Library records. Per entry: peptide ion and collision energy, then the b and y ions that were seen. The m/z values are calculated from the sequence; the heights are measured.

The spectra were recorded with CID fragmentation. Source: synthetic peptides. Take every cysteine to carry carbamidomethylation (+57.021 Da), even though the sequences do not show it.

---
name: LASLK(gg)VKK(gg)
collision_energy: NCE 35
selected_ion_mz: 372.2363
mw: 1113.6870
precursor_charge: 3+
m_z: [185.128, 244.663, 261.156, 272.160, 365.732, 389.251, 422.274, 427.777, 465.790, 488.319, 501.309, 730.457]
height: [16, 1, 2, 1, 29, 2, 5, 2, 100, 3, 57, 1]
label: ["b2", "y3^2", "y1", "b3", "y4^2", "y2", "y5^2", "b7^2", "y6^2", "y3", "y7^2", "y4"]

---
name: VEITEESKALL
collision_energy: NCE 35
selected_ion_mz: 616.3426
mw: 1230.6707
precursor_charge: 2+
m_z: [229.118, 245.186, 316.223, 342.202, 443.250, 444.318, 458.735, 494.253, 502.287, 531.350, 550.795, 572.293, 660.393, 701.335, 788.367, 789.435, 890.483, 916.462, 987.499, 1003.567, 1100.583]
height: [8, 8, 2, 5, 5, 6, 3, 45, 5, 6, 100, 8, 10, 6, 3, 7, 12, 8, 71, 11, 31]
label: ["b2", "y2", "y3", "b3", "b4", "y4", "b8^2", "b9^2", "y9^2", "y5", "b10^2", "b5", "y6", "b6", "b7", "y7", "y8", "b8", "b9", "y9", "b10"]

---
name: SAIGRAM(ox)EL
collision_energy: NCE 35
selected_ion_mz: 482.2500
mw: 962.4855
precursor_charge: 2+
m_z: [159.076, 243.145, 261.145, 272.160, 352.181, 403.215, 408.180, 416.703, 438.734, 556.320, 635.318, 692.340, 703.356, 805.424, 832.398]
height: [5, 9, 3, 7, 2, 100, 8, 30, 3, 3, 2, 43, 15, 18, 8]
label: ["b2", "b5^2", "y2", "b3", "b7^2", "y7^2", "y3", "b8^2", "y8^2", "b6", "y5", "y6", "b7", "y7", "b8"]

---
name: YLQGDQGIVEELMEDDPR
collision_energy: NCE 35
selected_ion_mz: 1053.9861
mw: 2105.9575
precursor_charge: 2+
m_z: [387.199, 405.213, 462.235, 502.226, 577.262, 631.268, 701.830, 705.320, 762.342, 765.859, 823.372, 851.883, 875.393, 915.912, 972.454, 974.494, 1004.435, 1103.537, 1133.478, 1232.546, 1345.630, 1402.652, 1476.704, 1530.710, 1605.746, 1645.737, 1702.759, 1720.773, 1830.817, 1835.800, 1932.853]
height: [4, 5, 3, 7, 10, 27, 2, 8, 44, 2, 2, 3, 60, 47, 5, 21, 29, 12, 55, 100, 25, 38, 15, 21, 8, 3, 29, 10, 1, 44, 2]
label: ["y3", "b3", "b4", "y4", "b5", "y5", "y12^2", "b6", "b7", "y13^2", "y14^2", "y15^2", "y7", "y16^2", "y17^2", "b9", "y8", "b10", "y9", "y10", "y11", "y12", "b13", "y13", "b14", "y14", "y15", "b15", "y16", "b16", "b17"]

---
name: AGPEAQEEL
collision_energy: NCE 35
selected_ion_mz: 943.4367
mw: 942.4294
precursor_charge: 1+
m_z: [355.161, 390.187, 426.198, 518.246, 554.257, 589.283, 683.299, 812.342, 815.378, 872.400]
height: [10, 1, 15, 9, 26, 7, 43, 100, 43, 3]
label: ["b4", "y3", "b5", "y4", "b6", "y5", "b7", "b8", "y7", "y8"]

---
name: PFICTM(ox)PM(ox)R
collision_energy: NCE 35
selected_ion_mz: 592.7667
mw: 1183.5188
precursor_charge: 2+
m_z: [175.119, 245.128, 322.154, 334.149, 358.213, 414.164, 419.207, 470.706, 518.243, 544.240, 566.242, 619.291, 667.290, 766.326, 827.321, 940.405, 1010.414, 1087.473]
height: [4, 64, 1, 1, 31, 6, 49, 15, 22, 14, 22, 5, 45, 20, 89, 100, 6, 10]
label: ["y1", "b2", "y2", "y5^2", "b3", "y6^2", "y3", "y7^2", "b4", "y8^2", "y4", "b5", "y5", "b6", "y6", "y7", "b8", "y8"]